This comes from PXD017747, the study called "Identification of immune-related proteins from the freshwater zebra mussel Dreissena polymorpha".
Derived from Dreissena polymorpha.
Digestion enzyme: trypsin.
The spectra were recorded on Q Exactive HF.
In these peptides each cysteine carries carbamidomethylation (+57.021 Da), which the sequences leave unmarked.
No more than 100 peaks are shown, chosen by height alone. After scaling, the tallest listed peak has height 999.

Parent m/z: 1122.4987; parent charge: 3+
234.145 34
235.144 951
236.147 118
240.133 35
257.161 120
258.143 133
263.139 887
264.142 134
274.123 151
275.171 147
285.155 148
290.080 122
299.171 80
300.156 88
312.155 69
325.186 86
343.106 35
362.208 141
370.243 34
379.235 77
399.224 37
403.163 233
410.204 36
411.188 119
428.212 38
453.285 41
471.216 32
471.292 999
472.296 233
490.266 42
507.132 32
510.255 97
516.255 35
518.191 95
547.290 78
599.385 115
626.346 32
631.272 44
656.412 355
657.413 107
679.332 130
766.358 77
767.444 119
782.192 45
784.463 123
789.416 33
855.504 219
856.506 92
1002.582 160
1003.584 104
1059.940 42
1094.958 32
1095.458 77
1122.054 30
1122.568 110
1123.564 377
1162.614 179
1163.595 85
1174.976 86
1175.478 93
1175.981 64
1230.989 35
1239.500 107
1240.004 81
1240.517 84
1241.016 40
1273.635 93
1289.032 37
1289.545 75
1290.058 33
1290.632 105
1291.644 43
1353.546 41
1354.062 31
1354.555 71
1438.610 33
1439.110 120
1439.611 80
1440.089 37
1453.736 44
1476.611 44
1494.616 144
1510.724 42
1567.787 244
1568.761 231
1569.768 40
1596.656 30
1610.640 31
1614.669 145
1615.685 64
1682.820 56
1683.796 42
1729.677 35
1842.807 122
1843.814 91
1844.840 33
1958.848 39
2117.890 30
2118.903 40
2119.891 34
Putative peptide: YVVQGLEVECACDCDGGYQCFAQGKPVQK [0.99]
Elemental formula: C142H217N39O48S4 | Calculated monoisotopic mass: 3364.4621 Da | Share of listed intensity explained: 71% | Backbone bonds with an ion: 23 of 28 | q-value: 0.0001 | Protein's organism: Dreissena polymorpha | Observed mass: 3364.474 Da
Identified fragments:
275.171: y2
471.292: y4
599.385: y5
656.412: y6
784.463: y7
855.504: y8
1002.582: y9
1162.614: y10
1453.736: y12
1510.724: y13
1567.787: y14
1682.820: y15
1842.807: y16
2117.890: y18
1094.958: y19²⁺
1174.976: y20²⁺
1239.500: y21²⁺
1289.032: y22²⁺
1353.546: y23²⁺
1438.610: y25²⁺
263.139: b2
362.208: b3
490.266: b4
547.290: b5
789.416: b7
257.161: y2-H2O
258.143: y2-NH3
453.285: y4-H2O
767.444: y7-NH3
1273.635: y11-NH3
1230.989: y21-NH3²⁺
1439.110: b25-H2O²⁺
235.144: a2
285.155: internal VQG
290.080: internal EC
299.171: internal QGL
300.156: internal GLE
325.186: internal PVQ
399.224: internal GLEV
428.212: internal QGLE
507.132: internal CACD
518.191: internal EVEC
236.147: a2+i
264.142: b2+i
472.296: y4+i
657.413: y6+i
856.506: y8+i
1003.584: y9+i
1095.458: y19²⁺+i
1175.478: y20²⁺+i
1175.981: y20²⁺+2i
1240.004: y21²⁺+i
1289.545: y22²⁺+i
1290.058: y22²⁺+2i
1439.611: b25-H2O²⁺+i
1843.814: y16+i
2118.903: y18+i
2119.891: y18+2i